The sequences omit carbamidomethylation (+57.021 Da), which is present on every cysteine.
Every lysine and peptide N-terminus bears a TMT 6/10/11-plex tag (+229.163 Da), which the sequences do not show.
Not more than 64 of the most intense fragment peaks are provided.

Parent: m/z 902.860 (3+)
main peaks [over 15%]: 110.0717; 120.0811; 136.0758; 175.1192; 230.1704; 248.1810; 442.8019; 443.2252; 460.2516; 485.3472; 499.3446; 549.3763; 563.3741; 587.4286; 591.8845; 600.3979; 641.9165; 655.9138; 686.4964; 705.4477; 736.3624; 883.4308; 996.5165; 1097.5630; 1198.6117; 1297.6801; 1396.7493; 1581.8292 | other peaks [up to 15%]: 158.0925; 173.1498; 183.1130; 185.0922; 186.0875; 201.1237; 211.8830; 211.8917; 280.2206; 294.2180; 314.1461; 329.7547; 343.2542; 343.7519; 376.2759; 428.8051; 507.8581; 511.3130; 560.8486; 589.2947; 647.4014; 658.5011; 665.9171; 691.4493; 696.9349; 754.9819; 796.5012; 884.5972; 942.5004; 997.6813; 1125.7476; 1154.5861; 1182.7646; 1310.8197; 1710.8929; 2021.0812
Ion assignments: imm(F) = 120.08; y1-NH3 = 158.09; y1 = 175.12; int. VT-H2O = 183.11; int. PS = 185.09; int. QG = 186.09; int. VT = 201.12; whole tag = 230.17; b1^2+ = 294.22; int. QGQ = 314.15; b2^2+ = 343.75; b4^2+ = 442.80; y4-NH3 = 443.23; y4 = 460.25; b5^2+ = 499.34; b6^2+ = 563.37; b1 = 587.43; y5 = 589.29; b7^2+ = 591.88; b8-NH3^2+ = 647.40; b8^2+ = 655.91; a2 = 658.50; b2 = 686.50; b9-NH3^2+ = 696.93; b9^2+ = 705.45; y6 = 736.36; b10^2+ = 754.98; b11-H2O^2+ = 796.50; y7 = 883.43; b4 = 884.60; y8 = 996.52; b5 = 997.68; y9 = 1097.56; b6 = 1125.75; b7 = 1182.76; y10 = 1198.61; y11 = 1297.68; b8 = 1310.82; y12 = 1396.75; y14 = 1581.83; y18 = 2021.08
Peptide call: KVPTLQGQVVTTLFFEPSTR [0.99]
Theoretical neutral mass: 2705.5522 Da; Share of listed intensity explained: 71%; Backbone bonds with an ion: 16 of 19; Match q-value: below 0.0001; From protein: Aspartate carbamoyltransferase catalytic subunit (pyrB, Q31QG7); Organism: Synechococcus elongatus; Neutral mass: 2705.558 Da

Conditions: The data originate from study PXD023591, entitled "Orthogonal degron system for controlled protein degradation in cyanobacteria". Taxon: Synechococcus elongatus PCC 7942 = FACHB-805. Sample details: strain: PCC 7942; method: TMT labelling, nanoLC-MS/MS Q Exactive HF-X, HCD DDA; mixed conditions: uninduced, 2 h induced, 4 h induced degron system (3 replicates each). Protease used: trypsin.